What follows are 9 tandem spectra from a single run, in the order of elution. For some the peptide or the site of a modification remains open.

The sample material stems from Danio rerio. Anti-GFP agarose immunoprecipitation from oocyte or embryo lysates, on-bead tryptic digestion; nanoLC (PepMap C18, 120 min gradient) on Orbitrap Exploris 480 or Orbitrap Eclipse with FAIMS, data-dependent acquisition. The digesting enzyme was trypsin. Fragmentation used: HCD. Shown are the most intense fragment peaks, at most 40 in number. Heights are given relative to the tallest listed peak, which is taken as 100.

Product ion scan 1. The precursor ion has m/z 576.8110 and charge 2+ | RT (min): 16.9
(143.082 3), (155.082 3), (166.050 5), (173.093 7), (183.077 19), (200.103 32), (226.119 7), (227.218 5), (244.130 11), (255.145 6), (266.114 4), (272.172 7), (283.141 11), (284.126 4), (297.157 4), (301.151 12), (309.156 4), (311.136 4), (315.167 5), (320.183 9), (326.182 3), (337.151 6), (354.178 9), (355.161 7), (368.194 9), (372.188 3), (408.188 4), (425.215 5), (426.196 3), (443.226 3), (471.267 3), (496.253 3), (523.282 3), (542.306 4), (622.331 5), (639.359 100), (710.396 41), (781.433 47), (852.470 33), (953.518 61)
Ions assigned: {"272.17": "y(2)", "471.27": "y(4)", "542.31": "y(5)", "639.36": "y(6)", "320.18": "y(6)++", "710.40": "y(7)", "781.43": "y(8)", "852.47": "y(9)", "953.52": "y(10)", "200.10": "b(2)", "301.15": "b(3)", "372.19": "b(4)", "443.23": "b(5)", "255.15": "y(2)-NH3", "622.33": "y(6)-NH3", "183.08": "b(2)-NH3", "283.14": "b(3)-H2O", "284.13": "b(3)-NH3", "354.18": "b(4)-H2O", "355.16": "b(4)-NH3", "425.22": "b(5)-H2O", "426.20": "b(5)-NH3", "496.25": "b(6)-H2O", "143.08": "internal AA", "155.08": "internal TA-H2O", "173.09": "internal TA", "226.12": "internal QP", "244.13": "internal TAA", "297.16": "internal AQP", "315.17": "internal TAAA", "368.19": "internal PAAQ"}
Rank 1: AQTAAAPAAQPR (confident)
Theoretical neutral mass: 1151.6047 Da
Bond coverage: 8 of 11

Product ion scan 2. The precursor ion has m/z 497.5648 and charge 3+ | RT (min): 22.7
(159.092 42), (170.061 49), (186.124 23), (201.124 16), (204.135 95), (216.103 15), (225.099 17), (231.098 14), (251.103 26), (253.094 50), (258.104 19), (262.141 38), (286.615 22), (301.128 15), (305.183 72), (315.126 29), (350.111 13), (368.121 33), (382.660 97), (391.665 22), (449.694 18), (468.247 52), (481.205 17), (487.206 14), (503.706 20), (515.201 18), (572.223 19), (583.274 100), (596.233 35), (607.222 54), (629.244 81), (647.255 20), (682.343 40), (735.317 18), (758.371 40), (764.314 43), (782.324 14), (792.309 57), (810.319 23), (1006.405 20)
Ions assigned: {"204.14": "y(2)", "758.37": "y(7)", "186.12": "y(2)-H2O", "301.13": "b(5)-NH3++", "159.09": "imm W"}
Rank 1: WESSKDPAEQQ(deam)GK (unlikely); or WESSKDPAEQ(deam)QGK (unlikely)
These differ only in where the modification sits.

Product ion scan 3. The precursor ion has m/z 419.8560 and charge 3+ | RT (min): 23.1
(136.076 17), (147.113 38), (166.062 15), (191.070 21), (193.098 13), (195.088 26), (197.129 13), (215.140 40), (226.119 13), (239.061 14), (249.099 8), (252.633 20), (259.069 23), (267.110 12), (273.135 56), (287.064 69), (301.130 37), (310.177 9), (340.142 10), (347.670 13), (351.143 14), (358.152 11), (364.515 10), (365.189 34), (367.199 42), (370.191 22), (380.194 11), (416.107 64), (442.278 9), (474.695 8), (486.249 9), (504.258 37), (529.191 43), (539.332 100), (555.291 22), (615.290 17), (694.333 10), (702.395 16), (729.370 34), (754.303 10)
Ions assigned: {"147.11": "y(1)", "310.18": "y(2)", "367.20": "y(3)", "504.26": "y(4)", "252.63": "y(4)++", "729.37": "y(6)", "365.19": "y(6)++", "486.25": "y(8)++", "370.19": "y(9)+++", "287.06": "b(2)", "416.11": "b(3)", "529.19": "b(4)", "754.30": "b(6)", "474.70": "b(8)++", "615.29": "y(5)-NH3", "259.07": "a(2)", "195.09": "internal HG", "226.12": "internal PQ", "249.10": "internal HE-H2O", "267.11": "internal HE", "358.15": "internal HGY", "380.19": "internal HEL", "136.08": "imm Y"}
Rank 1: C[+45.9877]HELPQHGYK (probable)

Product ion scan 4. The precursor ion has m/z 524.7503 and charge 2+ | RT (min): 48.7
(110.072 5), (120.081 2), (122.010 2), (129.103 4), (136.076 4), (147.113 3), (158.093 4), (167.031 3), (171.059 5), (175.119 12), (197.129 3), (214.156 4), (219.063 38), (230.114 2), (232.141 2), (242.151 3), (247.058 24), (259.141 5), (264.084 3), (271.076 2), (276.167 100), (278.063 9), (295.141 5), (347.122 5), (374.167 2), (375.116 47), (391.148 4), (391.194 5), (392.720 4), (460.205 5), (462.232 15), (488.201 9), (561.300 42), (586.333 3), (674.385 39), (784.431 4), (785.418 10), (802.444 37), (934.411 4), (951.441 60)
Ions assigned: {"175.12": "y(1)", "276.17": "y(2)", "391.19": "y(3)", "462.23": "y(4)", "561.30": "y(5)", "674.39": "y(6)", "802.44": "y(7)", "951.44": "y(8)", "247.06": "b(2)", "375.12": "b(3)", "488.20": "b(4)", "158.09": "y(1)-NH3", "259.14": "y(2)-NH3", "374.17": "y(3)-NH3", "784.43": "y(7)-H2O", "785.42": "y(7)-NH3", "392.72": "y(7)-H2O++", "934.41": "y(8)-NH3", "219.06": "a(2)", "347.12": "a(3)", "460.21": "a(4)", "214.16": "internal QI-CO", "242.15": "internal QI", "278.06": "internal C[+45.9877]Q", "391.15": "internal C[+45.9877]QI"}
Rank 1: PC[+45.9877]QIVADTR (probable)

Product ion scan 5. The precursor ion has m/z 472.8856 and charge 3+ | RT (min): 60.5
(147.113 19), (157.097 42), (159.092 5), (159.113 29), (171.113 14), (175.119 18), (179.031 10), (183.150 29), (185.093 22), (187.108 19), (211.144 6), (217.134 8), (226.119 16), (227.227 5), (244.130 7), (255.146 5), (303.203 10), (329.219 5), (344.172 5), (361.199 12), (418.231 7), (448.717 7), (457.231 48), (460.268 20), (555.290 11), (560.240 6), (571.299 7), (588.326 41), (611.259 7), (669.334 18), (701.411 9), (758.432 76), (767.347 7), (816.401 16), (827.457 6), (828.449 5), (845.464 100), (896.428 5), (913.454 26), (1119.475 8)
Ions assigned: {"147.11": "y(1)", "303.20": "y(3)", "418.23": "y(4)", "555.29": "y(5)", "669.33": "y(6)", "816.40": "y(7)", "913.45": "y(8)", "457.23": "y(8)++", "1119.48": "y(10)", "560.24": "y(10)++", "185.09": "b(2)", "896.43": "y(8)-NH3", "448.72": "y(8)-NH3++", "157.10": "a(2)", "611.26": "internal PFNHD"}
Rank 1: SPIGC[+45.9877]PFNHDGVK (probable)

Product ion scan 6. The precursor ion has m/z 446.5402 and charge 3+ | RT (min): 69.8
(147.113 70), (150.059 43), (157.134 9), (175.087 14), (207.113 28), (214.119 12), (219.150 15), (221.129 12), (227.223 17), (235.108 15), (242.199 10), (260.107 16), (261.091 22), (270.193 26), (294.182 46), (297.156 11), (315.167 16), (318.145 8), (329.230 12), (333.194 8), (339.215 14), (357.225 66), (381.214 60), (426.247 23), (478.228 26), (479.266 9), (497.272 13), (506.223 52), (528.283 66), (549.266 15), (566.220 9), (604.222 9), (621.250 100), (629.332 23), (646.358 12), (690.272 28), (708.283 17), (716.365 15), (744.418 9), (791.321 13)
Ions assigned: {"147.11": "y(1)", "294.18": "y(2)", "381.21": "y(3)", "528.28": "y(4)", "629.33": "y(5)", "315.17": "y(5)++", "716.37": "y(6)", "270.19": "b(2)", "357.23": "b(3)", "506.22": "b(4)", "621.25": "b(5)", "708.28": "b(6)", "339.22": "b(3)-H2O", "604.22": "b(5)-NH3", "690.27": "b(6)-H2O", "791.32": "b(7)-H2O", "242.20": "a(2)", "329.23": "a(3)", "478.23": "a(4)", "207.11": "internal FS-CO", "235.11": "internal FS"}
Rank 1: RLSC[+45.9877]DSTFSFK picked at isotope +1 (probable)

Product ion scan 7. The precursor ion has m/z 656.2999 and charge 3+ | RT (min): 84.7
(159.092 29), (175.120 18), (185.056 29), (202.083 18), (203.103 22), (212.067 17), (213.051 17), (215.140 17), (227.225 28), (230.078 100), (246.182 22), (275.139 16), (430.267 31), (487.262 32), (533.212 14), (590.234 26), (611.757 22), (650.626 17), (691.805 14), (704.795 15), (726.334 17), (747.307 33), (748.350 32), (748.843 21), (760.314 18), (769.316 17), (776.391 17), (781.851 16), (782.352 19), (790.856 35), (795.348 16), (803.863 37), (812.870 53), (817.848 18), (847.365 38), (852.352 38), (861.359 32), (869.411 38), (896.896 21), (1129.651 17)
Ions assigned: {"246.18": "y(2)", "430.27": "y(4)", "691.81": "y(12)++", "748.35": "y(13)++", "812.87": "y(14)++", "869.41": "y(15)++", "230.08": "b(2)", "803.86": "y(14)-H2O++", "212.07": "b(2)-H2O", "213.05": "b(2)-NH3", "202.08": "a(2)", "650.63": "p-NH3+++", "159.09": "imm W"}
Rank 1: DNIELNQAENAWTPSVK plus a calcium ion in place of two protons (+37.947 Da), site not determined (possible)

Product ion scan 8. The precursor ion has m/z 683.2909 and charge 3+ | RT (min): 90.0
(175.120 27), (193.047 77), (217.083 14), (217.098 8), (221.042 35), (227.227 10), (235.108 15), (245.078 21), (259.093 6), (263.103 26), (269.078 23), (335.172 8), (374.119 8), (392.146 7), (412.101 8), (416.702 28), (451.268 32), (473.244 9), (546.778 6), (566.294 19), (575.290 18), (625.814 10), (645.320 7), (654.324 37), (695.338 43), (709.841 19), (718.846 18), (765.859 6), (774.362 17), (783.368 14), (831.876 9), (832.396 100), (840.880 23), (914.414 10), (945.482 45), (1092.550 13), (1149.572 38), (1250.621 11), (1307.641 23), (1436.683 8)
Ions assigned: {"175.12": "y(1)", "451.27": "y(3)", "566.29": "y(4)", "695.34": "y(5)", "832.40": "y(6)", "416.70": "y(6)++", "945.48": "y(7)", "473.24": "y(7)++", "1092.55": "y(8)", "546.78": "y(8)++", "1149.57": "y(9)", "575.29": "y(9)++", "1250.62": "y(10)", "625.81": "y(10)++", "1307.64": "y(11)", "654.32": "y(11)++", "1436.68": "y(12)", "718.85": "y(12)++", "783.37": "y(13)++", "840.88": "y(14)++", "914.41": "y(15)++", "221.04": "b(2)", "645.32": "y(11)-H2O++", "709.84": "y(12)-H2O++", "774.36": "y(13)-H2O++", "831.88": "y(14)-H2O++", "193.05": "a(2)", "217.08": "internal DE-CO", "235.11": "internal FD-CO", "245.08": "internal DE", "259.09": "internal EE", "263.10": "internal FD", "374.12": "internal DEE", "392.15": "internal FDE", "412.10": "internal C[+45.9877]FD"}
Rank 1: AC[+45.9877]FDEEGTGFIHEDYLR (probable)

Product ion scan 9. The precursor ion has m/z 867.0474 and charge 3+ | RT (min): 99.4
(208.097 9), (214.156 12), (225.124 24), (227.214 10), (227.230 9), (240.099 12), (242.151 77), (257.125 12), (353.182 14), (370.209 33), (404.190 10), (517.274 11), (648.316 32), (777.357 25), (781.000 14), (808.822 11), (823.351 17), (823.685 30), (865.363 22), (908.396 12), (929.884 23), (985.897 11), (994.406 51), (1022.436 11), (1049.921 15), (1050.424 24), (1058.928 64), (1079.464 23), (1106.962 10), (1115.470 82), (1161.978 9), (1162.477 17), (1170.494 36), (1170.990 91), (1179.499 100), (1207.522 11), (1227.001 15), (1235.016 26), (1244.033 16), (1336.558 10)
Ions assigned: {"404.19": "y(3)", "517.27": "y(4)", "648.32": "y(5)", "777.36": "y(6)", "908.40": "y(7)", "1022.44": "y(8)", "1079.46": "y(9)", "1207.52": "y(10)", "1336.56": "y(11)", "808.82": "y(13)++", "865.36": "y(14)++", "929.88": "y(15)++", "994.41": "y(16)++", "1058.93": "y(17)++", "1115.47": "y(18)++", "1179.50": "y(19)++", "242.15": "b(2)", "370.21": "b(3)", "985.90": "y(16)-NH3++", "1049.92": "y(17)-H2O++", "1106.96": "y(18)-NH3++", "1170.49": "y(19)-H2O++", "1170.99": "y(19)-NH3++", "1235.02": "y(20)-NH3++", "225.12": "b(2)-NH3", "353.18": "b(3)-NH3", "214.16": "a(2)", "257.13": "internal QQ", "1050.42": "y(17)-H2O++ iso1"}
Rank 1: IQQLEEELEEEQGNMEMLNDR with a sodium ion in place of a proton (+21.982 Da) (unlocalised) (probable)